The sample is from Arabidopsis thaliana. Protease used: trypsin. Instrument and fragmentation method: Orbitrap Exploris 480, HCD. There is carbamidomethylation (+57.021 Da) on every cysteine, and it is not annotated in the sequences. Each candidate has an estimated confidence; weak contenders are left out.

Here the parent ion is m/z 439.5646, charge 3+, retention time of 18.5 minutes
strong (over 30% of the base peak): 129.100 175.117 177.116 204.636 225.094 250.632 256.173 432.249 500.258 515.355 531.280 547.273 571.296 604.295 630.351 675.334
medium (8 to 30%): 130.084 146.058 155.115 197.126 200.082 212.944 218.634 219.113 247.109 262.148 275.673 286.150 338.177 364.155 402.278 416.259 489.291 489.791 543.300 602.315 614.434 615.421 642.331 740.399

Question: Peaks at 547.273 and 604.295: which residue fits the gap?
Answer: Gap of 57.022 observed, consistent with residue mass 57.021 for glycine (G).

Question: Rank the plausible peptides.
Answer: RVPM[+15.9949]AAAGN[+0.9840]GLSR (almost certain, 98%)

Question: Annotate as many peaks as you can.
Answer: 175.117 = y1, 177.116 = b3++, 197.126 = internal VP, 250.632 = b4++, 256.173 = b2, 262.148 = y2, 286.150 = b5++, 432.249 = y4, 500.258 = b4, 543.300 = a5, 547.273 = y5, 571.296 = b5, 604.295 = y6, 642.331 = b6, 675.334 = y7

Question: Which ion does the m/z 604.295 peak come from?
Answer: What appears at m/z 604.295 is y6, namely the last 6 residues (GNGLSR), charge 1+.